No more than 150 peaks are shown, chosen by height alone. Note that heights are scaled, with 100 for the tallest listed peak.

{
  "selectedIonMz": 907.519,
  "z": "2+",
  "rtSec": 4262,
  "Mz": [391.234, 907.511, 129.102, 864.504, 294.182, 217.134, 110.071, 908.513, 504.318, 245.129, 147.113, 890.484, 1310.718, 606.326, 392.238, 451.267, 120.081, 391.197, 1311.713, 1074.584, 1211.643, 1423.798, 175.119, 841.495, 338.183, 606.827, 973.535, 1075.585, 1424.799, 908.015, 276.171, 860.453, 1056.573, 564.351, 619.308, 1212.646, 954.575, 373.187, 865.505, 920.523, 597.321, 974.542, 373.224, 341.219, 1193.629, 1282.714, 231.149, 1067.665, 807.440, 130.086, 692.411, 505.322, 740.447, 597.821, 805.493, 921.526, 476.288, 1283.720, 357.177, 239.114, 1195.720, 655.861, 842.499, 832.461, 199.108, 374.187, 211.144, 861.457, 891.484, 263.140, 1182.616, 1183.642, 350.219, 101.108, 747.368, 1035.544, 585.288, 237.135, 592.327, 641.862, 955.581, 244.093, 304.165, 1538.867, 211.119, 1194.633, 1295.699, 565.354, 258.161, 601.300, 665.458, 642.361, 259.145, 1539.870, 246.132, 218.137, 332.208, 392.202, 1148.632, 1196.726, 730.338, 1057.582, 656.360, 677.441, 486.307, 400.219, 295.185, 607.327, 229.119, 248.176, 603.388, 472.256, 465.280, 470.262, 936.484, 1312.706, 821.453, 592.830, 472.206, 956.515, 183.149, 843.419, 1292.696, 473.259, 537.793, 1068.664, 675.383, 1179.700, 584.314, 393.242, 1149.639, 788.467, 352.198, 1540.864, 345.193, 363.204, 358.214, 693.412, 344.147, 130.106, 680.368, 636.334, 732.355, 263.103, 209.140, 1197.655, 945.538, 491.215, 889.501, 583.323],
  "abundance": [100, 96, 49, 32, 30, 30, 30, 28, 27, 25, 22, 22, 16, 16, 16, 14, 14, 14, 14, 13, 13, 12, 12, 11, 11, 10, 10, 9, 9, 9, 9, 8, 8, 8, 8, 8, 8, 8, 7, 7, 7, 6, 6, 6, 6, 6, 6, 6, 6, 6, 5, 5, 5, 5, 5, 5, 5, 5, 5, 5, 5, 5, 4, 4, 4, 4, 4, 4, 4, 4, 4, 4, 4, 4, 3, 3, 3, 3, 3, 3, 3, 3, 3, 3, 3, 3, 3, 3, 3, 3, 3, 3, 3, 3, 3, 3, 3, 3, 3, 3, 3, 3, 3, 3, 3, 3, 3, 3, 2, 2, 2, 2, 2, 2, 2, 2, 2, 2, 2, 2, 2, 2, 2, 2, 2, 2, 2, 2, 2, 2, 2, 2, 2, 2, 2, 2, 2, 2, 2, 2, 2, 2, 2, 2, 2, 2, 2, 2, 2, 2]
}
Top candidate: KFDLDQLITHVLPFK
Confidence in the match: very strong
Intensity explained: 78%
Bonds covered: 12 of 14
Organism: Homo sapiens
Precursor neutral mass: 1813.023 Da
Annotation:
mz,ion
101.11,a1
110.07,imm. H
120.08,imm. F
129.10,y1-H2O
130.09,y1-NH3
130.11,y1-H2O isotope
147.11,y1
183.15,LP-CO internal
209.14,HV-CO internal
211.12,TH-CO internal
211.14,LP internal
217.13,PF-CO internal
218.14,PF-CO internal isotope
229.12,DL internal
237.14,HV internal
239.11,TH internal
244.09,DQ internal
245.13,PF internal
246.13,PF internal isotope
248.18,a2
258.16,b2-H2O
259.15,b2-NH3
263.10,FD internal
276.17,b2
294.18,y2
295.19,y2 isotope
338.18,THV internal
344.15,DLD internal
350.22,HVL internal
352.20,ITH internal
357.18,LDQ internal
358.21,LPF internal
363.20,a3
373.19,b3-H2O
373.22,y3-H2O
391.20,b3
391.23,y3
392.20,b3 isotope
392.24,y3 isotope
393.24,y3 2nd isotope
451.27,ITHV internal
465.28,LITH internal
470.26,LDQL internal
472.21,DLDQ internal
486.31,y4-H2O
491.22,FDLD internal
504.32,y4
505.32,y4 isotope
537.79,b9 2+
597.32,b10-H2O 2+
597.82,b10-H2O 2+ isotope
601.30,b5-H2O
603.39,y5
606.33,b10 2+
606.83,b10 2+ isotope
607.33,b10 2+ 2nd isotope
619.31,b5
655.86,b11 2+
656.36,b11 2+ isotope
730.34,b6-NH3
740.45,y6
747.37,b6
832.46,a7
841.50,y7
842.50,y7 isotope
843.42,b7-NH3
860.45,b7
861.46,b7 isotope
907.51,precursor 2+
908.02,precursor 2+ isotope
945.54,a8
954.58,y8
955.58,y8 isotope
956.52,b8-NH3
973.54,b8
974.54,b8 isotope
1056.57,b9-H2O
1057.58,b9-H2O isotope
1067.67,y9
1068.66,y9 isotope
1074.58,b9
1075.59,b9 isotope
1183.64,a10
1193.63,b10-H2O
1194.63,b10-H2O isotope
1195.72,y10
1196.73,y10 isotope
1211.64,b10
1212.65,b10 isotope
1282.71,a11
1283.72,a11 isotope
1292.70,b11-H2O
1310.72,b11
1311.71,b11 isotope
1312.71,b11 2nd isotope
1423.80,b12
1424.80,b12 isotope
1538.87,y13
1539.87,y13 isotope
1540.86,y13 2nd isotope

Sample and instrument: The analysed material came from Homo sapiens. Experimental condition: clinical group: histologically normal; time: adult; material: esophagus; extract: basic reversed-phase peptide fractionation; method: basic reversed-phase fractionation, LTQ Orbitrap Velos; fraction: 01. enzyme=trypsin. How were the ions fragmented? By HCD.